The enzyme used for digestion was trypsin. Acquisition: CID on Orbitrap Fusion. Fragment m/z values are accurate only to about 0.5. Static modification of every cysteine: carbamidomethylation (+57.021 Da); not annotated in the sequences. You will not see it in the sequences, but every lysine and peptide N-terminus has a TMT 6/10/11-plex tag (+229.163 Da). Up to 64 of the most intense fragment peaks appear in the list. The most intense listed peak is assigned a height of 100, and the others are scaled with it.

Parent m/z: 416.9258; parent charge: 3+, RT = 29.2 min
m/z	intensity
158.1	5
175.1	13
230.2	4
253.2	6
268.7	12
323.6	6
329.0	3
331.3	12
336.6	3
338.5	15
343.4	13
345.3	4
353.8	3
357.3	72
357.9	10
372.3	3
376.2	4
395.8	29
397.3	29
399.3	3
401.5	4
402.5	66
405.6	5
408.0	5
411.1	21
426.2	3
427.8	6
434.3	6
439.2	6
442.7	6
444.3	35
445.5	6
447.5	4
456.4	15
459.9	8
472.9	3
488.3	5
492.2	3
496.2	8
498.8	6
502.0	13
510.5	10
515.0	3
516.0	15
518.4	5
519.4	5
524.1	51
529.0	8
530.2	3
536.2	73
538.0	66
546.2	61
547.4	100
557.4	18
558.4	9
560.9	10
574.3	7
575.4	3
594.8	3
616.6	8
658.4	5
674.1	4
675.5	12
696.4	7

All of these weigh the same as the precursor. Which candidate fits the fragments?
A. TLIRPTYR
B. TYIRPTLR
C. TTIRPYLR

A.

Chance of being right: 99%
Ion assignments: 175.1 -> y1 | 439.2 -> y3 | 536.2 -> y4 | 268.7 -> y4++ | 459.9 -> y7++ | 331.3 -> b1 | 444.3 -> b2 | 557.4 -> b3 | 357.3 -> b4++ | 456.4 -> b6++ | 538.0 -> b7++ | 158.1 -> y1-NH3 | 529.0 -> b7-H2O++ | 411.1 -> precursor-H2O+++ | 445.5 -> b2 13C | 558.4 -> b3 13C